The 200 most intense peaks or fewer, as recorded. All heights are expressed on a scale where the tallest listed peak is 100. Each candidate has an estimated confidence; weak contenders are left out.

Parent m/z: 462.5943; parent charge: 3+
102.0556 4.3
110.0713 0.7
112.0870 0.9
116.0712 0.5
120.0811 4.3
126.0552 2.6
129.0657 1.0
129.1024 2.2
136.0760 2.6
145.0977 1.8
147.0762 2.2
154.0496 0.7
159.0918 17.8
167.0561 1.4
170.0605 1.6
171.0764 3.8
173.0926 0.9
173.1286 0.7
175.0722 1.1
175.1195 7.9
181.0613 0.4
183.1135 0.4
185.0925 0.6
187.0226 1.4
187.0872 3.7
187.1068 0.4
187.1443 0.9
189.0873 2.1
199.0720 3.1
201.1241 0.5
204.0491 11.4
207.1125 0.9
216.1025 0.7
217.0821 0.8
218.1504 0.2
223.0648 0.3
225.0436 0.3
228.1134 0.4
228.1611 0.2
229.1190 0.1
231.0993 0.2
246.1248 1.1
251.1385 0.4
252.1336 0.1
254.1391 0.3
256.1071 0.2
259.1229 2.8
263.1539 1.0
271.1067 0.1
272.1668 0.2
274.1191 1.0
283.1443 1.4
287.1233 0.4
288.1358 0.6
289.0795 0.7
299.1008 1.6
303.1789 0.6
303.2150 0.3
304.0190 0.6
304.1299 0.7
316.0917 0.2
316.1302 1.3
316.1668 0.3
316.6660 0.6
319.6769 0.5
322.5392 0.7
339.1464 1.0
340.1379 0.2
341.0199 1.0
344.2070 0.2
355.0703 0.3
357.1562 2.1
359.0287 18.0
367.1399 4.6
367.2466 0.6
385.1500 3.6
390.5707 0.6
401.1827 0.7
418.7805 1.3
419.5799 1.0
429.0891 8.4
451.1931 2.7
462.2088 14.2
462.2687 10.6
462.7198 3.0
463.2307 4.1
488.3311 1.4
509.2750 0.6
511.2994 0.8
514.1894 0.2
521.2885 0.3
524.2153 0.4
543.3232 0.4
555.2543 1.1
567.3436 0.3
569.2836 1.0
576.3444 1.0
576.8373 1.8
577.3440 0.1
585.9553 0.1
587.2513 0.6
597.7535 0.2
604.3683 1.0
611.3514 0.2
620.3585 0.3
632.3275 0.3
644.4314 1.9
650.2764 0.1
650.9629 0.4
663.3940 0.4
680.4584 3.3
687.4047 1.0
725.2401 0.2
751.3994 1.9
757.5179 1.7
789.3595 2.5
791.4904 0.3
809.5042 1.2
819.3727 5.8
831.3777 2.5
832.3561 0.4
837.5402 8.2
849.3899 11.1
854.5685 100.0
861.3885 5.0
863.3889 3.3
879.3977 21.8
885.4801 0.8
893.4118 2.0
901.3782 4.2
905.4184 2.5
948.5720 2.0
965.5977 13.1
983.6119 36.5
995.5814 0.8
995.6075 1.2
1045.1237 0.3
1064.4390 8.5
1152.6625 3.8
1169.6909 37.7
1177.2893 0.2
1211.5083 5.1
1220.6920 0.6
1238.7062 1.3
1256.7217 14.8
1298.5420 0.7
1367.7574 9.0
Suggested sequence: ESWEPLRGKKR, confident, 99%
PTMs: none | Formula: C61H100N20O17 | Error: +2.5 ppm | Matched intensity: 53% | Bond coverage: 9 of 10 | Measured neutral mass: 1384.761 Da
What each peak is:
102.0556 a1+
112.0870 immonium R-NH3
159.0918 immonium W
175.1195 y1+
189.0873 a2+
199.0720 b2-H2O+
217.0821 b2+
246.1248 internal SW-CO
256.1071 internal SW-H2O
274.1191 internal SW
288.1358 internal WE-CO
303.2150 y2+
316.1302 internal WE
367.2466 internal PLR
385.1500 b3-H2O+
390.5707 y9+++
419.5799 y10+++
488.3311 y4+
514.1894 b4-H2O+
576.3444 y9-H2O++
576.8373 y9-NH3++
577.3440 y9-NH3++ 13C
644.4314 y5+
680.4584 internal PLRGKK
757.5179 y6+
837.5402 y7-NH3+
854.5685 y7+
965.5977 y8-H2O+
983.6119 y8+
1152.6625 y9-NH3+
1169.6909 y9+
1238.7062 y10-H2O+
1256.7217 y10+

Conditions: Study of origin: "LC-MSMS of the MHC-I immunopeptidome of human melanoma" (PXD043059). The analysed material came from Homo sapiens. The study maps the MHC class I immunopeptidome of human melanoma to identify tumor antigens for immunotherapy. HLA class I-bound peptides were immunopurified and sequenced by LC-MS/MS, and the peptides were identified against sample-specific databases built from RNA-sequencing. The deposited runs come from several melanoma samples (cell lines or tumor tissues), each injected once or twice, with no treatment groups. Sample details: extract: MHC class I immunoprecipitated peptides. Prep note: protease digestion skipped. Analysis was carried out on orbitrap.